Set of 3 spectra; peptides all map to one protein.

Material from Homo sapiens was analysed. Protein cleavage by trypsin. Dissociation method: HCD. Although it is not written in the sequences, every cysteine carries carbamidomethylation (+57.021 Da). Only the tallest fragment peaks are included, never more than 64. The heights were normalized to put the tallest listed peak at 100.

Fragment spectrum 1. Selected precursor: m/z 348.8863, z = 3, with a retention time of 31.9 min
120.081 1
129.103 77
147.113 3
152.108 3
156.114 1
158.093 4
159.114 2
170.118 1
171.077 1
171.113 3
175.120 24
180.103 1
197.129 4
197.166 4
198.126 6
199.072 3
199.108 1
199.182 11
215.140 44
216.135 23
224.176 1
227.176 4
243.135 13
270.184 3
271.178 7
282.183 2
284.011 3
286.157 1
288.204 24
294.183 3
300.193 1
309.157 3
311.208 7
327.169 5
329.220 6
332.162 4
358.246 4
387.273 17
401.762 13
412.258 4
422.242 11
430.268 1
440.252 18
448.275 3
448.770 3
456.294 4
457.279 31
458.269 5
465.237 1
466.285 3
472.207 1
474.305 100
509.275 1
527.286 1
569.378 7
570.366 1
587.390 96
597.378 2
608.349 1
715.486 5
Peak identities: 175.12 is y1 +R, 288.20 is y2 +I, 387.27 is y3 +V, 474.31 is y4 +S, 587.39 is y5 +L, 715.49 is y6 +K, 358.25 is y6^2+, 401.76 is y7^2+ +S, 466.29 is y8^2+ +E, 243.14 is b2 +LE, 158.09 is y1-NH3, 271.18 is y2-NH3, 456.29 is y4-H2O, 457.28 is y4-NH3, 569.38 is y5-H2O, 570.37 is y5-NH3, 440.25 is b4-H2O, 215.14 is a2, 198.13 is internal SK-H2O, 216.14 is internal SK, 282.18 is internal LSV-H2O, 300.19 is internal LSV, 311.21 is internal SKL-H2O, 329.22 is internal SKL
Best hit: LESKLSVIR (99%)

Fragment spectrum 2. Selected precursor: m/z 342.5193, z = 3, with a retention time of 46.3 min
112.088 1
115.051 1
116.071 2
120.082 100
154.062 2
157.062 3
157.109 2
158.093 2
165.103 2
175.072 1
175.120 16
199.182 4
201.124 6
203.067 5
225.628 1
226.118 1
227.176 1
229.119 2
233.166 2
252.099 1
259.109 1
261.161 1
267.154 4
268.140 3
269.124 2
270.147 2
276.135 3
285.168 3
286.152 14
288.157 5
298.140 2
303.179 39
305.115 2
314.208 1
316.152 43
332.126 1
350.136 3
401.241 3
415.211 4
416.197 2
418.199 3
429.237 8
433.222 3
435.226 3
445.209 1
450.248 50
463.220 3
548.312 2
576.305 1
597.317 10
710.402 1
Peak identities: 175.12 is y1 +R, 303.18 is y2 +Q, 450.25 is y3 +F, 225.63 is y3^2+, 597.32 is y4 +F, 710.40 is y5 +I, 203.07 is b2 +SD, 316.15 is b3 +I, 429.24 is b4 +I, 576.31 is b5 +F, 157.11 is y1-H2O, 158.09 is y1-NH3, 285.17 is y2-H2O, 286.15 is y2-NH3, 433.22 is y3-NH3, 298.14 is b3-H2O, 175.07 is a2, 288.16 is a3, 401.24 is a4, 548.31 is a5, 199.18 is internal II-CO, 201.12 is internal DI-CO, 227.18 is internal II, 229.12 is internal DI, 233.17 is internal IF-CO, 261.16 is internal IF, 276.14 is internal FQ, 112.09 is immonium R-NH3, 120.08 is immonium F
Best hit: SDIIFFQR (99%)

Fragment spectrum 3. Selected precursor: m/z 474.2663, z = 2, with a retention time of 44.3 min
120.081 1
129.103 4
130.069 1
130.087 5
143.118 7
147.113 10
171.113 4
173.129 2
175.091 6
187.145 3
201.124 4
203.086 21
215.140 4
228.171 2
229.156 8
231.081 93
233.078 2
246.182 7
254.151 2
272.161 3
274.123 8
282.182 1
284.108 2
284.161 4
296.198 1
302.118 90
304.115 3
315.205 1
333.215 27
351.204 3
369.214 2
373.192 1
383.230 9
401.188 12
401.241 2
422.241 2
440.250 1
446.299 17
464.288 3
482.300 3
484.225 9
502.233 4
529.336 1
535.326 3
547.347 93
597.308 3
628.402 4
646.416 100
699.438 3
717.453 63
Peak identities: 147.11 is y1 +K, 246.18 is y2 +V, 333.22 is y3 +S, 446.30 is y4 +I, 547.35 is y5 +T, 646.42 is y6 +V, 717.45 is y7 +A, 231.08 is b2 +(ac)-GM, 302.12 is b3 +A, 401.19 is b4 +V, 502.23 is b5 +T, 129.10 is y1-H2O, 130.09 is y1-NH3, 228.17 is y2-H2O, 229.16 is y2-NH3, 315.21 is y3-H2O, 215.14 is y4-NH3^2+, 529.34 is y5-H2O, 628.40 is y6-H2O, 699.44 is y7-H2O, 284.11 is b3-H2O, 484.23 is b5-H2O, 597.31 is b6-H2O, 203.09 is a2, 274.12 is a3, 373.19 is a4, 143.12 is internal AV-CO, 171.11 is internal AV, 173.13 is internal VT-CO, 201.12 is internal VT, 254.15 is internal AVT-H2O, 272.16 is internal AVT, 401.24 is internal VTIS
Best hit: (ac)-GMAVTISVK (99%)

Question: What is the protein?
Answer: Interleukin-18 (IL18, Q14116).

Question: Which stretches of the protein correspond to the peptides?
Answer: LESKLSVIR (41-49), GMAVTISVK (95-103), SDIIFFQR (133-140).

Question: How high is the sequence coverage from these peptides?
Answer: Together they cover 26 out of 193 residues (13%).